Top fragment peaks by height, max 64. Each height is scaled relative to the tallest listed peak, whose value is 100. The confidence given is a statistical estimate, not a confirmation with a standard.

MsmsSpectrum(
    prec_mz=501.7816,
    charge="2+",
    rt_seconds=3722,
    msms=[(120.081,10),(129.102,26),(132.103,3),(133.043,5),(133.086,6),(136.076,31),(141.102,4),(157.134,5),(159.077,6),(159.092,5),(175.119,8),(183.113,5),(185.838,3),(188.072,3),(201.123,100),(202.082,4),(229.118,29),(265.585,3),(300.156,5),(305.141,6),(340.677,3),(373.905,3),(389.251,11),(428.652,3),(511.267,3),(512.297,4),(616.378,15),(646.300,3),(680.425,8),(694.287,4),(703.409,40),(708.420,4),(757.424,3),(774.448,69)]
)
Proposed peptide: DLASNIITR, 0.99
Molecular formula: C42H75N13O15
Calculated mass: 1001.5506 Da
Bond coverage: 5 of 8
Annotated peaks: 175.119 is y1; 389.251 is y3; 616.378 is y5; 703.409 is y6; 774.448 is y7; 229.118 is b2; 300.156 is b3; 757.424 is y7-NH3; 201.123 is a2; 159.077 is internal AS; 202.082 is internal SN

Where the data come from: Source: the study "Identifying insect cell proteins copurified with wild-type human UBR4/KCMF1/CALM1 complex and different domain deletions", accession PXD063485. Biological source: Trichoplusia ni. Recorded for this sample: strain: High Five cells; material: purified recombinant human UBR4/KCMF1/CALM1 complex with copurified insect proteins; extract: HisTrap affinity and size-exclusion purification. The sample was digested using Asp-N. The measurements used Orbitrap Exploris 480 as the mass spectrometer and HCD for fragmentation.